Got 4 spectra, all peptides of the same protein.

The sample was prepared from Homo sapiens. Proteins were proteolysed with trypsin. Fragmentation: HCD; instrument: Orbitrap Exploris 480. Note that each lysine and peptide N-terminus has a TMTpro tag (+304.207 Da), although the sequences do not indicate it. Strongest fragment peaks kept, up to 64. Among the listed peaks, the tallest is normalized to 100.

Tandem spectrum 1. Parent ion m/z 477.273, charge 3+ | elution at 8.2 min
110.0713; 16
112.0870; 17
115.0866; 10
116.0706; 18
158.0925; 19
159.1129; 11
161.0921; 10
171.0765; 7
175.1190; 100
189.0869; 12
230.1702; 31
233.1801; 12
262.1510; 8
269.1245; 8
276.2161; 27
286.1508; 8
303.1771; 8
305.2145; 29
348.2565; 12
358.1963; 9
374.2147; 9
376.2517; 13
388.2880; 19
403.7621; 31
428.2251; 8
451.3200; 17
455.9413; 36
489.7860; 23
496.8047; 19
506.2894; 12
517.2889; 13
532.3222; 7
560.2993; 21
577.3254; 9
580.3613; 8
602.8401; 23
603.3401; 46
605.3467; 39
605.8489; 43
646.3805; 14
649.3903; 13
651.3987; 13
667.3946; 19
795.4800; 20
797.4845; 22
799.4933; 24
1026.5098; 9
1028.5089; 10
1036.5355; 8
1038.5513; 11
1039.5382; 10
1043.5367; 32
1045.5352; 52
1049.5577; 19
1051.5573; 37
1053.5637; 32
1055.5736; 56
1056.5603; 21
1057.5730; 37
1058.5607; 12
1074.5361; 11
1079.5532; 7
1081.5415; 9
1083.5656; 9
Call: M[Oxidation]GDKAQR
Estimated confidence: secure, 99%
Competing matches: none found
Assigned peaks:
  175.1190 y1
  455.9413 precursor-CH4SO(3+)
  403.7621 y4(2+)
  305.2145 whole tag
  489.7860 y6(2+)
  560.2993 b3-CH4SO
  158.0925 y1-NH3
  112.0870 immonium R-NH3
  374.2147 y3
  286.1508 y2-NH3
  303.1771 y2

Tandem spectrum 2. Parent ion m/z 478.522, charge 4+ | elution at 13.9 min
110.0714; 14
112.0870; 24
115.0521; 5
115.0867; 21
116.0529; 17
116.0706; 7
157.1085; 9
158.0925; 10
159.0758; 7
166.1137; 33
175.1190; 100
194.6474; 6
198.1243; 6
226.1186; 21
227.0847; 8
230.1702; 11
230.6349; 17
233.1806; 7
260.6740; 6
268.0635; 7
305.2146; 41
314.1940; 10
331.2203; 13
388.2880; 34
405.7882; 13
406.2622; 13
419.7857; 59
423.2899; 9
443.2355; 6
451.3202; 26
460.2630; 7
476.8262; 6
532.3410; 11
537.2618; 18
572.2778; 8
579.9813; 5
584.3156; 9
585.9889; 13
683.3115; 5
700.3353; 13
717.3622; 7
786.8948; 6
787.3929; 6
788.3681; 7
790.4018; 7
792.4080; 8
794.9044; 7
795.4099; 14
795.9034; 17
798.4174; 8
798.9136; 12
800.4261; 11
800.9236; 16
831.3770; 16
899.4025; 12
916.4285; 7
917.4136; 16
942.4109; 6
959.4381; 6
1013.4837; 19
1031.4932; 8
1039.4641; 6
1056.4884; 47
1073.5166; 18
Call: TKPQMQEERR
Estimated confidence: secure, 99%
Competing matches: none found
Assigned peaks:
  175.1190 y1
  419.7857 b2(2+)
  1056.4884 y8-NH3
  305.2146 whole tag
  166.1137 y2(2+)
  112.0870 immonium R-NH3
  226.1186 internal PQ
  1073.5166 y8
  537.2618 y8(2+)
  230.6349 y3(2+)
  831.3770 y6-NH3
  700.3353 y5-NH3
  331.2203 y2
  406.2622 b1
  532.3410 b4(2+)
  158.0925 y1-NH3
  314.1940 y2-NH3
  157.1085 y1-H2O
  572.2778 y4-NH3
  460.2630 y3
  717.3622 y5
  443.2355 y3-NH3
  198.1243 internal PQ-CO
  959.4381 y7-NH3

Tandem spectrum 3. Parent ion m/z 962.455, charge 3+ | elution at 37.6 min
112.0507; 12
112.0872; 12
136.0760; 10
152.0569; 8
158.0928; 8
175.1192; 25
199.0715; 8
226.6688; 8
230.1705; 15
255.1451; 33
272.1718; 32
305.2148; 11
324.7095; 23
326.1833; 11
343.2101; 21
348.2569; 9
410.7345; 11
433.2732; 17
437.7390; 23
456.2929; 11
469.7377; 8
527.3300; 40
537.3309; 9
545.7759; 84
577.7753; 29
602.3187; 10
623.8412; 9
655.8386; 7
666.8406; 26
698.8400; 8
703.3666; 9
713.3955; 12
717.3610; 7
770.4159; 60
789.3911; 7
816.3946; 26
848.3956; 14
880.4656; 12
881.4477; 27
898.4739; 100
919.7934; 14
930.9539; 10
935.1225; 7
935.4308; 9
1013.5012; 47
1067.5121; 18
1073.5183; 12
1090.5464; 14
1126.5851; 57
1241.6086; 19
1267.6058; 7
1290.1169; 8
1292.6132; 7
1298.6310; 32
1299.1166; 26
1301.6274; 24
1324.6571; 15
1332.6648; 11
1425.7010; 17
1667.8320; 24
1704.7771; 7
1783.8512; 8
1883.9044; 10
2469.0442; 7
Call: QSRM[Oxidation]DTDLETM[Oxidation]DLDQGGEALAPR
Estimated confidence: secure, 99%
Competing matches: none found
Assigned peaks:
  898.4739 y9
  770.4159 y8
  1126.5851 y11
  1013.5012 y10
  527.3300 y5
  255.1451 y2-NH3
  272.1718 y2
  577.7753 b7(2+)
  881.4477 y9-NH3
  175.1192 y1
  1667.8320 y16-CH4SO
  343.2101 y3
  1241.6086 y12
  433.2732 b1
  1425.7010 y14-CH4SO
  1324.6571 y13-CH4SO
  1090.5464 b7-CH4SO
  112.0872 immonium R-NH3
  880.4656 y9-H2O
  713.3955 y7
  305.2148 whole tag
  1332.6648 b9-CH4SO
  326.1833 y3-NH3
  456.2929 y4
  1883.9044 y18-CH4SO
  158.0928 y1-NH3
  469.7377 b5(2+)
  698.8400 b9(2+)

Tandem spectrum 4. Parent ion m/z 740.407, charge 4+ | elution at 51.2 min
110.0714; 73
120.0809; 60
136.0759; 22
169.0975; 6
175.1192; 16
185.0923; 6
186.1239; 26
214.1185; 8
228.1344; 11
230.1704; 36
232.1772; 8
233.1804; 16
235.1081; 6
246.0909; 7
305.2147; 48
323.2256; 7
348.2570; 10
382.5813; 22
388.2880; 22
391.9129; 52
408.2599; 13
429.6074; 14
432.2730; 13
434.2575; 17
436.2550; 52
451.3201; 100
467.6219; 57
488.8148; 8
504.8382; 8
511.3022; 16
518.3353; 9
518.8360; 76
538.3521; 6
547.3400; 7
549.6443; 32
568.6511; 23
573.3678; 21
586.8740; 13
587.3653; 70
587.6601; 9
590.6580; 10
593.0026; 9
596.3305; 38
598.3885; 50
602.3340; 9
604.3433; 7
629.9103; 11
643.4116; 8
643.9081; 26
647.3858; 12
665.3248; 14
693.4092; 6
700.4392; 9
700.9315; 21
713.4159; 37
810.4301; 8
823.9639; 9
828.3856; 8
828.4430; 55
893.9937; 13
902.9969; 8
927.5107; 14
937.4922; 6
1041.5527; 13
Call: EIGKHINMDGTINVDDFK
Estimated confidence: secure, 99%
Competing matches: none found
Assigned peaks:
  451.3201 y1
  518.8360 b4(2+)
  110.0714 immonium H
  587.3653 b5(2+)
  120.0809 immonium F
  467.6219 b7(3+)
  828.4430 y4
  391.9129 b5(3+)
  598.3885 y2
  305.2147 whole tag
  713.4159 y3
  549.6443 b9(3+)
  643.9081 b6(2+)
  186.1239 internal NV-CO
  568.6511 b10(3+)
  700.9315 b7(2+)
  434.2575 b1
  511.3022 b8(3+)
  429.6074 b6(3+)
  927.5107 y5
  893.9937 b11-H2O(2+)
  1041.5527 y6
  228.1344 internal IN
  823.9639 b9(2+)
  602.3340 b11(3+)
  810.4301 y4-H2O
  214.1185 internal NV
  902.9969 b11(2+)
  547.3400 b2
  246.0909 internal NM

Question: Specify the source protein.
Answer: U5 small nuclear ribonucleoprotein 200 kDa helicase (SNRNP200, O75643).